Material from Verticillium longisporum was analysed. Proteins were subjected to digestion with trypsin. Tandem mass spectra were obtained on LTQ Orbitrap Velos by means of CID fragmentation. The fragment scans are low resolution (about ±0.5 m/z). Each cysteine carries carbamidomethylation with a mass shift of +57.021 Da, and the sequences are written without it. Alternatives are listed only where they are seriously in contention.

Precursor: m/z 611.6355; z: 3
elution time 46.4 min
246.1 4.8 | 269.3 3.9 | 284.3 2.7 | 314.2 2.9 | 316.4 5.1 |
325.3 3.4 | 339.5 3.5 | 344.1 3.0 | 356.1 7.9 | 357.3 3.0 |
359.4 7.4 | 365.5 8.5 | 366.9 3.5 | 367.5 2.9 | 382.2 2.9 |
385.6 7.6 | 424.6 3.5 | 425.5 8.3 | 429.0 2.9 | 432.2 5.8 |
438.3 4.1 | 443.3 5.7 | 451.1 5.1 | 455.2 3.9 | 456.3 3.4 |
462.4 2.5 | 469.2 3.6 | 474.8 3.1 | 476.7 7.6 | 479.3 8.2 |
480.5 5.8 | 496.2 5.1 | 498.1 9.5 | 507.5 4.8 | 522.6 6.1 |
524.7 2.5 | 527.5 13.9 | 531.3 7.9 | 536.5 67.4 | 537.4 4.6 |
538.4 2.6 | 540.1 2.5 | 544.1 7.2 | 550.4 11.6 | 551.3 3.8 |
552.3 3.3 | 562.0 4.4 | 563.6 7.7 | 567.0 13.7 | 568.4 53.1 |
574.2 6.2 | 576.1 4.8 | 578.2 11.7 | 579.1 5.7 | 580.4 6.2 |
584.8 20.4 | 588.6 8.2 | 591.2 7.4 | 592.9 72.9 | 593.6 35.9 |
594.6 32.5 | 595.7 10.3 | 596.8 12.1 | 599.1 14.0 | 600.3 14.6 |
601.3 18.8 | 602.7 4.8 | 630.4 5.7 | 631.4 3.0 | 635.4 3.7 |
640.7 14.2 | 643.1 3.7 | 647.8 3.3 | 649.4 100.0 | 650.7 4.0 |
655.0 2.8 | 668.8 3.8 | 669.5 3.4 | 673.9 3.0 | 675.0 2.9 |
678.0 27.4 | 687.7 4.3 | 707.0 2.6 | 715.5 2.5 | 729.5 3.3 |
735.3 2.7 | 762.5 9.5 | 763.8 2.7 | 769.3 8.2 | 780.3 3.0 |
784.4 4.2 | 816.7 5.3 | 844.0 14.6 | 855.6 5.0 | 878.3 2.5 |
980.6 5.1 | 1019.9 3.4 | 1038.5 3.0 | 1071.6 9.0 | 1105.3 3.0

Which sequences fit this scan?
NDRPGDETWIIGGGAFK
Est. probability: 99%

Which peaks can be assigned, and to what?
365.5: y3
479.3: y5
536.5: y6
649.4: y7
762.5: y8
784.4: b7
1071.6: b9
592.9: b10^2
678.0: b12^2
844.0: b16^2
527.5: b9-H2O^2
640.7: b11-H2O^2
537.4: y6 isotope